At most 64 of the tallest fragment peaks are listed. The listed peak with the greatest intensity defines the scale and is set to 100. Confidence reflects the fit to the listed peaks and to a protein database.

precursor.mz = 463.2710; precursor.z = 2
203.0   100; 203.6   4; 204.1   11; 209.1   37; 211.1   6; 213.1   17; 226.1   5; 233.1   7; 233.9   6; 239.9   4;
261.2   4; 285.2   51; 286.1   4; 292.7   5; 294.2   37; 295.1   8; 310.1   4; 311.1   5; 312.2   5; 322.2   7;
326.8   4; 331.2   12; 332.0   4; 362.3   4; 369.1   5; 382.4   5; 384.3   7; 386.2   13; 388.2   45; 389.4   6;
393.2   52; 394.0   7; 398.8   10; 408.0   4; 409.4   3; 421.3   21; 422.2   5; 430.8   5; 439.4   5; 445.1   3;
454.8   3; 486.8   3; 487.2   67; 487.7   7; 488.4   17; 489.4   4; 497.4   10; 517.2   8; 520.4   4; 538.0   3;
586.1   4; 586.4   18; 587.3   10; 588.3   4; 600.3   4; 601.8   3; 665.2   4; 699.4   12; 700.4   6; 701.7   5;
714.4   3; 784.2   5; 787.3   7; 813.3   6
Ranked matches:
1) EPLVVGKPS | 0.70
2) EPIVVGKPS | 0.25
Leucine and isoleucine cannot be told apart here.
Neutral mass: 924.527 Da
Labelled peaks, assuming the first: 203.0 is y2; 209.1 is b2-18; 294.2 is y6^2+; 322.2 is b3-18; 331.2 is y3; 388.2 is y4; 389.4 is y4 iso1; 398.8 is y8^2+; 421.3 is b4-18; 422.2 is b4-18 iso1; 487.2 is y5; 586.4 is y6; 699.4 is y7; 700.4 is y7 iso1

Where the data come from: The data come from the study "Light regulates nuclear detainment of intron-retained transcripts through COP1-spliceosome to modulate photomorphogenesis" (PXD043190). Origin (species): Arabidopsis thaliana. Immunoprecipitation of tagged DCS proteins, on-bead Lys-C/trypsin digestion, StageTip cleanup; Easy-nLC 1200 with a 35 cm C18 column, 75 min gradient; Orbitrap Eclipse DDA with HCD fragmentation and ion-trap MS2. Sample details: genotype: DCS5 overexpression (YFP tag); treatment: immunoprecipitation bait DCS5 (YFP tag). Enzymatic digestion was performed using trypsin. Dissociation method: HCD. The fragment scans are low resolution (about ±0.5 m/z).